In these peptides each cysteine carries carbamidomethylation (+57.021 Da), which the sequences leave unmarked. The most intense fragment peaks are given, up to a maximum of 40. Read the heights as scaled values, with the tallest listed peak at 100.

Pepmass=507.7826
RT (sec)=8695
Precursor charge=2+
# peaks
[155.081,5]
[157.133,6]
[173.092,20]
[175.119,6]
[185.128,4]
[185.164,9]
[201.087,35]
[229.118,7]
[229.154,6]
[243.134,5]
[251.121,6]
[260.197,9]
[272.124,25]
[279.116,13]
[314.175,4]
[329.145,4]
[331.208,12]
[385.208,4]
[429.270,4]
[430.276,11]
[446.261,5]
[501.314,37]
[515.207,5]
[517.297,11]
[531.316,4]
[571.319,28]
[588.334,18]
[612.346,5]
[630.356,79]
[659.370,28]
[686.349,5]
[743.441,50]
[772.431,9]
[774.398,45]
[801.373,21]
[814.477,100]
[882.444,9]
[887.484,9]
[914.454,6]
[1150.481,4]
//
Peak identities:
175.119: y1 +R
331.208: y3 +GV
430.276: y4 +V
501.314: y5 +A
630.356: y6 +E
743.441: y7 +L
814.477: y8 +A
201.087: b2 +AE
272.124: b3 +A
385.208: b4 +L
612.346: y6-18
173.092: a2
157.133: internal-AL-28
185.128: internal-AL
243.134: internal-LE
Assignment: AEALEAVGVR
Probability correct: 99%
Alternatives: none close
Mods: none
Chemical formula: C43H75N13O15
Precursor error: +0.1 ppm
Explained intensity: 59%
Backbone bonds with an ion: 7 of 9
Source protein: Succinate--CoA ligase [ADP-forming] subunit alpha (sucD, A0A2I1I194)
Location: 279-288
Neutral mass: 1013.551 Da
Order taken from the database: A1-E2, G8-V9

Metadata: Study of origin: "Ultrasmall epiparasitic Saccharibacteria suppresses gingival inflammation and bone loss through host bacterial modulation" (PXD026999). organism=Schaalia odontolytica. Recorded for this sample: material: cell wall; medium: brain heart infusion (BHI) broth; time: 24 h growth; extract: mutanolysin-released cell wall proteins. The proteins underwent trypsin digestion. MS instrument: Orbitrap Fusion.